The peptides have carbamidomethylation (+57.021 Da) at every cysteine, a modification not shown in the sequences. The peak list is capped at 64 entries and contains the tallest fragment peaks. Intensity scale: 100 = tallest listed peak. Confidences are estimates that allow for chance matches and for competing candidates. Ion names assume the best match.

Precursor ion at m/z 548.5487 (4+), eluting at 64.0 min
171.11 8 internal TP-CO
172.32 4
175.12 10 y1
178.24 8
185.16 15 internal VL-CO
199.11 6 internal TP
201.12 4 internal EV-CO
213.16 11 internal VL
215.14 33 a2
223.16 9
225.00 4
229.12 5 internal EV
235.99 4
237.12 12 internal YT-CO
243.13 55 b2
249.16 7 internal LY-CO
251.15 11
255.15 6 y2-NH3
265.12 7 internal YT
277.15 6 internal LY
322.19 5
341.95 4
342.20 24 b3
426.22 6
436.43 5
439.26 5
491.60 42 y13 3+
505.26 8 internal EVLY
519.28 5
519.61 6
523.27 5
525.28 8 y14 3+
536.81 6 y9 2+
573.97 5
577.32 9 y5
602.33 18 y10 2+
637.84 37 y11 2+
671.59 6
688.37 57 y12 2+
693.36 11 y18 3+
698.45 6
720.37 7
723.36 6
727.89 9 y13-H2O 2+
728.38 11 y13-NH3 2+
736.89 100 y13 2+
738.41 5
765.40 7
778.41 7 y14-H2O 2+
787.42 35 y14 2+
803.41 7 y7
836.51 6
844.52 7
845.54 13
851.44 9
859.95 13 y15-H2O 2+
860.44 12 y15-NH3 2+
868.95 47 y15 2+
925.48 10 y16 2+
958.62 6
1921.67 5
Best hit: IEVLYTPTAMIRPEPAHPR
Posterior probability: 99%
Mods: none
Formula: C99H159N27O27S
Calculated mass: 2190.1619 Da
Intensity explained: 80%
Source protein: Cell adhesion molecule 3 (Cadm3, Q99N28)
Protein positions: 225-243
Species: Mus musculus
Measured neutral mass: 2190.166 Da

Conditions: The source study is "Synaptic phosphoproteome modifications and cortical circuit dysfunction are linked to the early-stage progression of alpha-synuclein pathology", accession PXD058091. Species sampled: Mus musculus. Recorded for this sample: strain: C57; material: sensorimotor cortex homogenate; treatment: alpha-synuclein preformed fibrils; time: 3 months post-injection; extract: phosphopeptide enrichment (PolyMAC). Cleaved with trypsin. The instrument was Orbitrap Fusion Lumos, and the fragmentation method was HCD.